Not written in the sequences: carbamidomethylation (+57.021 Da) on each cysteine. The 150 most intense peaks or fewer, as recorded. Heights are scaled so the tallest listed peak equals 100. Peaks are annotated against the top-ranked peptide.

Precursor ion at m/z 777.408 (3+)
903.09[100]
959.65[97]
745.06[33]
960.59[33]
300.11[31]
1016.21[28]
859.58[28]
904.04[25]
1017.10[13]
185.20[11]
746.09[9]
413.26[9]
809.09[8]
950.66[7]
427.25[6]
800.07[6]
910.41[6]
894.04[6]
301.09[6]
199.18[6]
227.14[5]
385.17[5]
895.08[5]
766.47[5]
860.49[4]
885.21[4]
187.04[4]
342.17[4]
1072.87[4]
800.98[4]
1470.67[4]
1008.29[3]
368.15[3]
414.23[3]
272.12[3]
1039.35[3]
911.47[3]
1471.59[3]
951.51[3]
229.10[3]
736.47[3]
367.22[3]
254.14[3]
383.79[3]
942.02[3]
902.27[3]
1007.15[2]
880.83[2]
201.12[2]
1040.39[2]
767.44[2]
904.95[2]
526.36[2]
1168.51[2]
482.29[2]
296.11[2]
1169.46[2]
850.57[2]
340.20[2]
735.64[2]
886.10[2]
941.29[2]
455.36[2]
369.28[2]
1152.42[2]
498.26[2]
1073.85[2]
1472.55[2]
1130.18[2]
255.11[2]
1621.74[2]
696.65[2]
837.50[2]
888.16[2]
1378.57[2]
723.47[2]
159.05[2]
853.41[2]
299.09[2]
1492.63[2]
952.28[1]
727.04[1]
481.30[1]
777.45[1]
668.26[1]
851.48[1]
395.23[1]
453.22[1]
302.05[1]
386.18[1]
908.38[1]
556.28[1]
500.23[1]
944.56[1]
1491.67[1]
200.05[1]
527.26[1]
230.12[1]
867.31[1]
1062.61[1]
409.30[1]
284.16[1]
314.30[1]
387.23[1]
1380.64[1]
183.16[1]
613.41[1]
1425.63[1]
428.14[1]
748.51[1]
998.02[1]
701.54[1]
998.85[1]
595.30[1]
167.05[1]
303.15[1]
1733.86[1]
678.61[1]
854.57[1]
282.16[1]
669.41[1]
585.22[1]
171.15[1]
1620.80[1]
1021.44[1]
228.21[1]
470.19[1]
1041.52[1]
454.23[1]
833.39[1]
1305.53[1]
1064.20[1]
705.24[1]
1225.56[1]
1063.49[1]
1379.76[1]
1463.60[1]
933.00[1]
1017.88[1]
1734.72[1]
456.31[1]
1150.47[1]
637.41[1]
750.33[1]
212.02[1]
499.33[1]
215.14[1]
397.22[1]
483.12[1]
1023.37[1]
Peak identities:
  185.20 y1 +R(+10)
  427.25 y3 +LE
  766.47 y6 +PLE
  383.79 y6++
  910.41 y8 +GS
  1168.51 y10 +EE
  745.06 y13++ +PGR(+10)
  809.09 y14++ +Q
  859.58 y15++ +T
  903.09 y16++ +S
  959.65 y17++ +L
  1016.21 y18++ +L
  1072.87 y19++ +L
  187.04 b2 +AD
  300.11 b3 +L
  413.26 b4 +L
  526.36 b5 +L
  296.11 y2-H2O
  800.07 y14-H2O++
  850.57 y15-H2O++
  894.04 y16-H2O++
  950.66 y17-H2O++
  1007.15 y18-H2O++
  272.12 a3
  414.23 b4 isotope
  428.14 y3 isotope
  767.44 y6 isotope
  911.47 y8 isotope
Leading candidate: ADLLLSTQPGR(+10)EEGSPLELER(+10) (confidence 0.99)
Chemical formula: C86[13C]12H164N20[15N]8O36
Share of listed intensity explained: 60%
Order not fixed by the main ion series: A1-D2, P9-R11, G14-S15, P16-E18, L19-E20

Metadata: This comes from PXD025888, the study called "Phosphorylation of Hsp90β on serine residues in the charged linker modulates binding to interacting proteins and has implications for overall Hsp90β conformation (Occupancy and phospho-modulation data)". Biological source: Homo sapiens. Instrument: Orbitrap Fusion. Fragment masses are of low resolution, good to about 0.5 m/z.